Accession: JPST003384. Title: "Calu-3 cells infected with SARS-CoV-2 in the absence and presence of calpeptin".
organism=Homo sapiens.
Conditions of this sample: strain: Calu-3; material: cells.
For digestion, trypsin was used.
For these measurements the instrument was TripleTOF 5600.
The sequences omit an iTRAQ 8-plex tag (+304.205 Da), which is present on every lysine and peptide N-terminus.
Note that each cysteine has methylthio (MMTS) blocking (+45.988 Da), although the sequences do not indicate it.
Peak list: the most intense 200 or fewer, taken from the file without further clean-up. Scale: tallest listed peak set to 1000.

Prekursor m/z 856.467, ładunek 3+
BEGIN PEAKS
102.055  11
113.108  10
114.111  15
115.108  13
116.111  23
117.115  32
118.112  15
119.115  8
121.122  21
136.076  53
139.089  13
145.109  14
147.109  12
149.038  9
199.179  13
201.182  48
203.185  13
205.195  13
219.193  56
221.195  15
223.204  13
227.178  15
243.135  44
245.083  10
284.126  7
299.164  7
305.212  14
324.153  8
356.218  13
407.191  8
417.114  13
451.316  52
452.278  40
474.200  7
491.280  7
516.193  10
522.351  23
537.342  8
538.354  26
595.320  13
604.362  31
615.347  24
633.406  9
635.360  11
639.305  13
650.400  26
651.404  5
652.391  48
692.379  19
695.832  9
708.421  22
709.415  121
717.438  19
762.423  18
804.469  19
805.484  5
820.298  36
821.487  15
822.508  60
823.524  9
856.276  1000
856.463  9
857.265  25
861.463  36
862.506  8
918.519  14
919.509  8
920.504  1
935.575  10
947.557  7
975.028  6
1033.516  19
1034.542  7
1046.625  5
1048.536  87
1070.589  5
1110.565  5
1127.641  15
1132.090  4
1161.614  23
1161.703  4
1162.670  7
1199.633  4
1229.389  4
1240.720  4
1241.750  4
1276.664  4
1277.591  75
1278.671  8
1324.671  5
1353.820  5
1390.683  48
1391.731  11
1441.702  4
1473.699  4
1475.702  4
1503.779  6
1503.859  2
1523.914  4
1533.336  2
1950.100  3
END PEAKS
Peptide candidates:
1. FYFVGDEDLLEIIGNSK 0.99
Theoretical neutral mass: 2566.3780 Da
Explained intensity: 32%
Species: Homo sapiens
Order not fixed by the main ion series: V4-G5, E7-D8
Annotation: y4 = 709.42 | b8 = 1277.59 | y5 = 822.51 | imm(Y) = 136.08 | y1 = 451.32 | b9 = 1390.68 | y3 = 652.39 | LE internal = 243.14 | b1 = 452.28 | reporter ion = 117.12 | y2 = 538.35 | b2 = 615.35 | reporter ion = 116.11 | reporter ion = 121.12 | b6 = 1033.52 | y4-NH3 = 692.38 | b3 = 762.42 | reporter ion = 114.11 | reporter ion = 118.11 | tag ion = 305.21 | b5 = 918.52 | reporter ion = 115.11 | LLE internal = 356.22 | imm(E) = 102.06 | y3-NH3 = 635.36 | y6 = 935.58 | reporter ion = 113.11 | prec^3 = 856.46 | reporter ion = 119.12 | b10 = 1503.78 | y5-NH3 = 805.48 | y7-H2O = 1046.63